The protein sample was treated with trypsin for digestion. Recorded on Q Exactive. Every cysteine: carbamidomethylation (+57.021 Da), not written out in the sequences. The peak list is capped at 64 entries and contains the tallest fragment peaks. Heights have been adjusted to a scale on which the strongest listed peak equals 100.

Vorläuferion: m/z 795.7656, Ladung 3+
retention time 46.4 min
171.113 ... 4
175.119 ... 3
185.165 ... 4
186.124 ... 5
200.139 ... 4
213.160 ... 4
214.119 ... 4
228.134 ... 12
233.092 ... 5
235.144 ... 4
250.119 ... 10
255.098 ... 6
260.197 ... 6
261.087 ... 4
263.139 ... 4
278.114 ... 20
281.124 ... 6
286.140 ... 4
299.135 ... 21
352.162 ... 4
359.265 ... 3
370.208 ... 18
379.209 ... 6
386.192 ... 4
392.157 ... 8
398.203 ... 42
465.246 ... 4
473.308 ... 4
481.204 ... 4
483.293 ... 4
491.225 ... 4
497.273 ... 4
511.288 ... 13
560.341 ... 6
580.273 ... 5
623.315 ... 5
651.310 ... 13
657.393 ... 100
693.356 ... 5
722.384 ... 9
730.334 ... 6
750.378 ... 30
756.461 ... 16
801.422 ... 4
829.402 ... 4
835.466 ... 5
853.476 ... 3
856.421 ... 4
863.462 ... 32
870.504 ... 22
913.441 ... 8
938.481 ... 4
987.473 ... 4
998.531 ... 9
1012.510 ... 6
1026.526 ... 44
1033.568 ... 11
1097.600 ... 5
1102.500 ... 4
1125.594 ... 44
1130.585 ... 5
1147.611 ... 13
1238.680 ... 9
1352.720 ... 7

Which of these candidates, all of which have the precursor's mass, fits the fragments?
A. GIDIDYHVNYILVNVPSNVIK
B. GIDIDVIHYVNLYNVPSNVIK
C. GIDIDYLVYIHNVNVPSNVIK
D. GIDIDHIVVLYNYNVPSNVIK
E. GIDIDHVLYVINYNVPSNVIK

Answer: E (GIDIDHVLYVINYNVPSNVIK).

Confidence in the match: 99%
Matched peaks: 260.197 [y2], 359.265 [y3], 473.308 [y4], 560.341 [y5], 657.393 [y6], 756.461 [y7], 870.504 [y8], 1033.568 [y9], 1147.611 [y10], 171.113 [b2], 286.140 [b3], 651.310 [b6], 750.378 [b7], 863.462 [b8], 1026.526 [b9], 1125.594 [b10], 1238.680 [b11], 1352.720 [b12], 853.476 [y8-NH3], 1130.585 [y10-NH3], 623.315 [a6], 722.384 [a7], 835.466 [a8], 998.531 [a9], 1097.600 [a10], 185.165 [internal VL-CO], 186.124 [internal NV-CO], 200.139 [internal IN-CO], 213.160 [internal VL], 214.119 [internal NV], 228.134 [internal IN], 235.144 [internal YV-CO], 250.119 [internal NY-CO], 263.139 [internal YV], 278.114 [internal NY], 281.124 [internal PSN-H2O], 299.135 [internal PSN], 352.162 [internal DHV], 392.157 [internal NYN], 398.203 [internal NVPS], 465.246 [internal IDHV], 481.204 [internal DIDH], 491.225 [internal NYNV], 511.288 [internal PSNVI]